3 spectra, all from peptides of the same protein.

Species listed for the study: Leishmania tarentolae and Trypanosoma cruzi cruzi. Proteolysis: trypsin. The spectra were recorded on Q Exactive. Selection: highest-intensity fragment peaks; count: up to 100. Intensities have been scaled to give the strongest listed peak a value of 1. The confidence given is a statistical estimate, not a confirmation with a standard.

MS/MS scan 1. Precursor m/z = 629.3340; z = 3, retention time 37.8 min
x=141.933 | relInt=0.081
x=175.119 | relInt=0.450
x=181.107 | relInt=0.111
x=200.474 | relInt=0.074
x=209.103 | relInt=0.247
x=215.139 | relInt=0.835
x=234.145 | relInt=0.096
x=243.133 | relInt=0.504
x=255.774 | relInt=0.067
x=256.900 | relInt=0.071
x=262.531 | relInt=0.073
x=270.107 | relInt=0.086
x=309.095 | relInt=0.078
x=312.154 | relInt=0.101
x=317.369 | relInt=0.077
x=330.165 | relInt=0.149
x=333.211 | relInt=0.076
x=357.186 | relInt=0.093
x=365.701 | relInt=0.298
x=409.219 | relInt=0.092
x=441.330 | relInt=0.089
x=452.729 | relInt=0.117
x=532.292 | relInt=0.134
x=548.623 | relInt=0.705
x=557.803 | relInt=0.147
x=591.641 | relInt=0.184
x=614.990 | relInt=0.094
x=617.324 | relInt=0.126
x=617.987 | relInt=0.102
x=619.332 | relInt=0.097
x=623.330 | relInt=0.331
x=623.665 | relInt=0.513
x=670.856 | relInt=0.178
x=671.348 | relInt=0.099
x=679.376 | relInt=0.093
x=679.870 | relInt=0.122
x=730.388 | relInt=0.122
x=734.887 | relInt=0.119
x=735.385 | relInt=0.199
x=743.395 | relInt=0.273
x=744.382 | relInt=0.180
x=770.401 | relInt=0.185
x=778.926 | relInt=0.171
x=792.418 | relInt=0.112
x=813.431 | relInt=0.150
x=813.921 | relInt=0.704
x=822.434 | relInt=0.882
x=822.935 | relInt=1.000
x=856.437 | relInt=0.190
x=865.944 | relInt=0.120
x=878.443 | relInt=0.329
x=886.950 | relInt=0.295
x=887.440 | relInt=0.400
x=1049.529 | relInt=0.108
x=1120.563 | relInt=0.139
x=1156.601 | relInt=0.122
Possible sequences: {"LESAQSRPISSPTGSGRR": "near certain"}
Peak assignments: {"y1": 175.119, "y5": 532.292, "y7": 730.388, "y7++": 365.701, "y8++": 409.219, "y9++": 452.729, "y11++": 557.803, "y13++": 679.376, "y14++": 743.395, "y15++": 778.926, "y16++": 822.434, "y16+++": 548.623, "y17++": 886.950, "y17+++": 591.641, "b2": 243.133, "b3": 330.165, "b11": 1156.601, "b17++": 856.437, "y7-NH3++": 357.186, "y9-NH3": 887.440, "y13-NH3++": 670.856, "y14-NH3++": 734.887, "y15-NH3++": 770.401, "y16-H2O++": 813.431, "y16-NH3++": 813.921, "y17-NH3++": 878.443, "b3-H2O": 312.154, "a2": 215.139, "precursor-H2O+++": 623.330, "precursor-NH3+++": 623.665, "y14-NH3++ iso1": 735.385, "y16++ iso1": 822.935}

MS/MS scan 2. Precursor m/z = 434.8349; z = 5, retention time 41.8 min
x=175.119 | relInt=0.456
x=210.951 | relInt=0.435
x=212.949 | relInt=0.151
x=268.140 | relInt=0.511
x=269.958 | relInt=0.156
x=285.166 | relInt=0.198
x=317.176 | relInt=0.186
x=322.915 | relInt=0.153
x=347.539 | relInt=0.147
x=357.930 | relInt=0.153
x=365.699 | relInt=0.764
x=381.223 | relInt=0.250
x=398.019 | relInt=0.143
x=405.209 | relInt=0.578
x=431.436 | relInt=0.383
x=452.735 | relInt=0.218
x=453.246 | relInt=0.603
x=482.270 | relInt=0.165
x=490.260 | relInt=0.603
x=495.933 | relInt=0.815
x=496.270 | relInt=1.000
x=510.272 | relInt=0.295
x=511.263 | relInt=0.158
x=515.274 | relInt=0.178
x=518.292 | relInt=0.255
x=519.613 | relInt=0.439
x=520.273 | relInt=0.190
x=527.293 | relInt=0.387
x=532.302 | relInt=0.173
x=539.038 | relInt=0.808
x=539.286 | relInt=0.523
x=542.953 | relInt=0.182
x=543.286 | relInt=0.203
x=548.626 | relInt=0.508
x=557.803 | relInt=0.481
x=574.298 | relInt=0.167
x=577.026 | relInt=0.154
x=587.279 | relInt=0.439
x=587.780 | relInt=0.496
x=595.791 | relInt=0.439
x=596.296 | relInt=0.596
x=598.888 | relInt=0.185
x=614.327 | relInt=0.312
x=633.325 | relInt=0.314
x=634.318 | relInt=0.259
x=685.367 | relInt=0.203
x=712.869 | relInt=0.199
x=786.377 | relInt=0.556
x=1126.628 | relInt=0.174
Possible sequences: {"QRLESAQSRPISSPTGSGRR": "near certain"}
Peak assignments: {"y1": 175.119, "y5": 532.302, "y6++": 317.176, "y7++": 365.699, "y9++": 452.735, "y11++": 557.803, "y13+++": 453.246, "y14+++": 495.933, "y15+++": 519.613, "y16+++": 548.626, "b2": 285.166, "b4": 527.293, "b5": 614.327, "b6": 685.367, "y5-NH3": 515.274, "b2-NH3": 268.140, "b3-NH3": 381.223, "b4-NH3": 510.272, "b9-NH3++": 520.273, "precursor-NH3^5": 431.436, "y14+++ iso1": 496.270}

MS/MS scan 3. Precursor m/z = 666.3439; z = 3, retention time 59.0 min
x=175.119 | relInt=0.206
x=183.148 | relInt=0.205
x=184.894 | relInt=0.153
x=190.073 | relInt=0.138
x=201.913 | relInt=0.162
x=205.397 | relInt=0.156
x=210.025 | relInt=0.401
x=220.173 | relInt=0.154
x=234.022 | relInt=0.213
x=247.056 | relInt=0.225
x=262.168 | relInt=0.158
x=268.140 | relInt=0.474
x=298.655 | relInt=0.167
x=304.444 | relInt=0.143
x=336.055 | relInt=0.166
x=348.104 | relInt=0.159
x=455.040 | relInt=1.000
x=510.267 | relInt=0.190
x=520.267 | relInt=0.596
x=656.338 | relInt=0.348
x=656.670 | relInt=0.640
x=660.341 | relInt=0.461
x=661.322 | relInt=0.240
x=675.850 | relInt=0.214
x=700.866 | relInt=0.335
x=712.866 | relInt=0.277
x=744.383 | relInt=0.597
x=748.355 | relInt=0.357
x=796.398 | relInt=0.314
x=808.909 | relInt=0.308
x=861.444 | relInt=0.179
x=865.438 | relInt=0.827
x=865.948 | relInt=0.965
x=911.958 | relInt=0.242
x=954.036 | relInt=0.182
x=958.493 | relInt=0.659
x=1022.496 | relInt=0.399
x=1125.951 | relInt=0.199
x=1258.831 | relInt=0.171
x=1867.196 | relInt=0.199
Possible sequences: {"(pyro)-QRLESAQSRPISSPTGSGR": "near certain"}
Peak assignments: {"y1": 175.119, "y7": 661.322, "y8": 748.355, "y9": 861.444, "y10": 958.493, "y14++": 700.866, "y15++": 744.383, "y16++": 808.909, "y17++": 865.438, "b2": 268.140, "b4": 510.267, "b7": 796.398, "b9++": 520.267, "b18++": 911.958, "y13-H2O++": 656.338, "b9-NH3": 1022.496, "precursor-H2O+++": 660.341}

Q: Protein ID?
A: Small ribosomal subunit protein uS5 C-terminal domain-containing protein (C3747_40g133, A0A2V2V3D5, Trypanosoma cruzi).

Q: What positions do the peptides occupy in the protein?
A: QRLESAQSRPISSPTGSGR (374-392), QRLESAQSRPISSPTGSGRR (374-393), LESAQSRPISSPTGSGRR (376-393).

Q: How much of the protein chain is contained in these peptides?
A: 20 of 434 residues, which is 5%.